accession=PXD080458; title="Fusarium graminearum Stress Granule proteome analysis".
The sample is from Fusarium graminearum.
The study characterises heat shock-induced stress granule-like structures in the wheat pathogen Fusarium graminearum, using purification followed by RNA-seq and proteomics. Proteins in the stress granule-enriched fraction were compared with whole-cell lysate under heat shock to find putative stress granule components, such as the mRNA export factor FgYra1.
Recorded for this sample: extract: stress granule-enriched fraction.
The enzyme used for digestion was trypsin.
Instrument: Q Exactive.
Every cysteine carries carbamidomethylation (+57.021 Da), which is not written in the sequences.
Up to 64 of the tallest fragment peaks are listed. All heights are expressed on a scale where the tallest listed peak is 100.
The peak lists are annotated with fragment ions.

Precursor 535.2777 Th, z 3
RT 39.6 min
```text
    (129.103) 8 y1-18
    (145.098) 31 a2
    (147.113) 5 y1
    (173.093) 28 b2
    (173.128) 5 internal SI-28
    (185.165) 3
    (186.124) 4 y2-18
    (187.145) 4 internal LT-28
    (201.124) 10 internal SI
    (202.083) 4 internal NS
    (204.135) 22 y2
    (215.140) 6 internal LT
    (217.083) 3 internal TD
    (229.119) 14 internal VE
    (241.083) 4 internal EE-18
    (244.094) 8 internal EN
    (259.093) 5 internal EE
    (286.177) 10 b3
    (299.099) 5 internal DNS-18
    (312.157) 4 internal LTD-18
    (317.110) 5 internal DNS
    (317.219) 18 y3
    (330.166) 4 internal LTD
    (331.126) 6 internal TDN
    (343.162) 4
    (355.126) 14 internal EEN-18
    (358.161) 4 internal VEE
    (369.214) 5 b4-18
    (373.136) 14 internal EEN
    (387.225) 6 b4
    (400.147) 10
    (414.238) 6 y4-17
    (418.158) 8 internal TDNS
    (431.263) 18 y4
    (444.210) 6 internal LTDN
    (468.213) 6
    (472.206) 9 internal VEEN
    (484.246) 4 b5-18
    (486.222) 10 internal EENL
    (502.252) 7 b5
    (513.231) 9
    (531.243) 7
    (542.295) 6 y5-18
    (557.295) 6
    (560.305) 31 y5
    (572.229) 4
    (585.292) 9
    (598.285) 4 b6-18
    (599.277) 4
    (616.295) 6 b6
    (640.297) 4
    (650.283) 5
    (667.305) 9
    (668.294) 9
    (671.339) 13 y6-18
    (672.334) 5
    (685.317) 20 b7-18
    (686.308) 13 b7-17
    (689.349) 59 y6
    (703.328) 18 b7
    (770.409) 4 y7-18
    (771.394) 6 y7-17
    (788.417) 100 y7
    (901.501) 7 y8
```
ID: TALTDNSIVEENLGK
P(correct): 99%
Could also be: none found
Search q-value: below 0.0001; Observed mass: 1602.811 Da; Stretches of unproven order: T1-A2